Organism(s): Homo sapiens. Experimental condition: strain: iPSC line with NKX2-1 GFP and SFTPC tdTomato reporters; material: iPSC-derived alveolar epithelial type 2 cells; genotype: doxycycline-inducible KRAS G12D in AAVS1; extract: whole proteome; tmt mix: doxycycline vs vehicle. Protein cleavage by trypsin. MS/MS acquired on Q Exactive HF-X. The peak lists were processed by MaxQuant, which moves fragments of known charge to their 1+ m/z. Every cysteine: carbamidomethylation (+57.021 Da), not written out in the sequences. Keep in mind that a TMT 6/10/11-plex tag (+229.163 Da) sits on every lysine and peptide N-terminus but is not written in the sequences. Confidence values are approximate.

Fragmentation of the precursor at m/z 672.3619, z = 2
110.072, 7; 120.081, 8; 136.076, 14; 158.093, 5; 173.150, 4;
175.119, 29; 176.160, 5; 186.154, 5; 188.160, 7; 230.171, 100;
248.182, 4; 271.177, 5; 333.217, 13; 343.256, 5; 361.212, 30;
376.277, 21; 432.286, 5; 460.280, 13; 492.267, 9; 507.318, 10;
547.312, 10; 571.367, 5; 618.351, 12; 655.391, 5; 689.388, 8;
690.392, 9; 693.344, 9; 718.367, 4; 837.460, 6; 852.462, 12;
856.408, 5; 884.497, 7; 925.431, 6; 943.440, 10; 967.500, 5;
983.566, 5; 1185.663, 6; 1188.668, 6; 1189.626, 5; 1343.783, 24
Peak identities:
- 175.12: y1 +R
- 852.46: y7
- 492.27: b2 +FD
- 693.34: b4 +NS
- 856.41: b5 +Y
- 943.44: b6 +S
- 158.09: y1-NH3
- 271.18: y2-NH3
- 925.43: b6-H2O
- 120.08: imm F
- 136.08: imm Y
- 230.17: tag ion
Possible identities:
  FDNSYSLLR | high
PTMs: only the fixed ones
Molecular formula: C58[13C]4H95N14[15N]O18
Theoretical neutral mass: 1342.7084 Da
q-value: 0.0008
Source protein: Protein TMED8 (TMED8, Q6PL24)
Position in protein: 305-313
Protein's organism: Homo sapiens
Measured neutral mass: 1342.709 Da
Residues whose order the peaks leave open: F1-D2, N3-S4